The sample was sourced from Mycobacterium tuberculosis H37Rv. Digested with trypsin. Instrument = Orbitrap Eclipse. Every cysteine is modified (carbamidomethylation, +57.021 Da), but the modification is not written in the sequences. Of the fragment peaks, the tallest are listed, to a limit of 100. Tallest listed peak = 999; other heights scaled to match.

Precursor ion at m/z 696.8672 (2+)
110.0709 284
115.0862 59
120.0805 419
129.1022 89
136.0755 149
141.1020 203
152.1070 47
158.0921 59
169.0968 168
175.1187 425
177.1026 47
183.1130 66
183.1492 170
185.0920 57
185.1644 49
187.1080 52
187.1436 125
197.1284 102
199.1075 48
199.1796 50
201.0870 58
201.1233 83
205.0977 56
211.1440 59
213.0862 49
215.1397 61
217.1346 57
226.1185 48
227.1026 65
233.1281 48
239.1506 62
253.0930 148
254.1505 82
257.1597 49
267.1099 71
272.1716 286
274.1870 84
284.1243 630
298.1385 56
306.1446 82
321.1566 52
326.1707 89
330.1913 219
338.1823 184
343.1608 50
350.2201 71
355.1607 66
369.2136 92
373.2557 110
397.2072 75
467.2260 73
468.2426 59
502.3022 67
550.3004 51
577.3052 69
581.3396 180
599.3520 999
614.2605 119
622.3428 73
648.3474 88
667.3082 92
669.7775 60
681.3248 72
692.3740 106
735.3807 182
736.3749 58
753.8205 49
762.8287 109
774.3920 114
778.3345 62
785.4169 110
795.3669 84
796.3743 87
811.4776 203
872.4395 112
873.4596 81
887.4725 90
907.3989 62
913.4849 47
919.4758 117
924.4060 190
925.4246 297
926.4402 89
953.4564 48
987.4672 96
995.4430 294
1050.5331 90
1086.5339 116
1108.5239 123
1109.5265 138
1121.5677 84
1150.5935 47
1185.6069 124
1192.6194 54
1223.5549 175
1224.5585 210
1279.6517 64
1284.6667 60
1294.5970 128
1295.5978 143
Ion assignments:
136.0755	Imm-Y
158.0921	y1-NH3+
175.1187	y1+
183.1130	b2-H2O+
201.1233	b2+
254.1505	b3-H2O+
774.3920	y6+
887.4725	y7+
919.4758	b8+
1050.5331	y8+
1121.5677	y9+
1192.6194	y10+
1279.6517	y11+
Best candidate: ISAAYLNWLADR
Probability correct: 90%
Mods: none | Molecular formula: C64H97N17O18 | Calculated mass: 1391.7197 Da | Matched intensity: 12% | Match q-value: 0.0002 | From protein: Trehalose monomycolate exporter MmpL3 (mmpL3, P9WJV5) | Residues: 359-370 | Protein's organism: Mycobacterium tuberculosis | Stretches of unproven order: N7-W8, L9-D11
Probable co-eluting peptide: LVHDVGALVVVDHSAAAPYR [z=3] - y2+ 338.1823, b3+ 350.2201, y5+ 577.3052, y6+ 648.3474, b7+ 692.3740, y7+ 735.3807, y8+ 872.4395, y9+ 987.4672, y10+ 1086.5339, y11+ 1185.6069, y12+ 1284.6667